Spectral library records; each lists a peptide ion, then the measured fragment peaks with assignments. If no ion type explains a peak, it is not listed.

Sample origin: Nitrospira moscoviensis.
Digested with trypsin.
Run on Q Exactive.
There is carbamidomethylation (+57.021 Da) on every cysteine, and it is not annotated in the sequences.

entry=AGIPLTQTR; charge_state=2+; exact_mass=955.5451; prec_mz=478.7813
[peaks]
1) Masse 70.066 Int. 0.444 [immonium P]
2) Masse 84.045 Int. 0.024 [immonium Q-17]
3) Masse 86.097 Int. 1.000 [immonium L/I]
4) Masse 129.066 Int. 0.027 [b2]
5) Masse 175.119 Int. 0.054 [y1]
6) Masse 183.150 Int. 0.267 [int(IP-28)]
7) Masse 211.145 Int. 0.100 [int(IP)]
8) Masse 242.150 Int. 0.025 [b3]
9) Masse 276.167 Int. 0.030 [y2]
10) Masse 312.193 Int. 0.017 [int(PLT)]
11) Masse 349.204 Int. 0.075 [y6-18(2+)]
12) Masse 358.209 Int. 0.137 [y6(2+)]
13) Masse 404.226 Int. 0.032 [y3]
14) Masse 505.274 Int. 0.315 [y4]
15) Masse 600.345 Int. 0.016 [y5-18]
16) Masse 618.358 Int. 0.151 [y5]
17) Masse 698.383 Int. 0.019 [y6-17]
18) Masse 715.411 Int. 0.334 [y6]
Reliability: 99%

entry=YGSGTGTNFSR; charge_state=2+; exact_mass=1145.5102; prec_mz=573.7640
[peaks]
1) Masse 120.081 Int. 0.044 [immonium F]
2) Masse 136.076 Int. 1.000 [immonium Y]
3) Masse 145.061 Int. 0.102 [int(GS)]
4) Masse 158.092 Int. 0.037 [y1-17]
5) Masse 159.077 Int. 0.035 [int(GT)]
6) Masse 175.119 Int. 0.131 [y1]
7) Masse 193.098 Int. 0.111 [a2]
8) Masse 221.093 Int. 0.236 [b2]
9) Masse 262.152 Int. 0.055 [y2]
10) Masse 409.223 Int. 0.038 [y3]
11) Masse 523.264 Int. 0.064 [y4]
12) Masse 624.313 Int. 0.050 [y5]
13) Masse 681.332 Int. 0.202 [y6]
14) Masse 782.384 Int. 0.074 [y7]
15) Masse 839.405 Int. 0.103 [y8]
16) Masse 926.435 Int. 0.116 [y9]
17) Masse 983.458 Int. 0.135 [y10]
Reliability: 99%